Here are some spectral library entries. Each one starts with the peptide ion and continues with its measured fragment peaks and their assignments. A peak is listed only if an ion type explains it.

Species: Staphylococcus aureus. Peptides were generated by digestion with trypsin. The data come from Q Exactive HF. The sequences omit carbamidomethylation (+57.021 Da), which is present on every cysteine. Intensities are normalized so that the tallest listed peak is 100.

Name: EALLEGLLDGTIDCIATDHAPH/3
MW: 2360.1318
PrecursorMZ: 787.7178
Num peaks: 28
171.113 14 int GL
173.092 42 a2
183.077 27 b2-H2O
187.071 15 int EG
197.129 12 int TI-H2O
199.181 20 int LL-CO
201.087 100 b2
215.139 12 int TI
227.175 14 int LL
229.118 11 int LD
235.119 33 y2-H2O
243.134 28 int LE
253.130 65 y2
274.103 13 int DGT
296.160 20 b3-H2O
300.155 41 int LEG
314.171 49 b3
324.167 12 y3
425.177 19 int ATDH
461.225 28 y4
677.301 20 y6
748.337 40 y7
861.421 15 y8
1021.451 19 y9
1136.479 38 y10
1249.563 17 y11
1407.632 14 y13
1522.659 14 y14
Certainty: 99%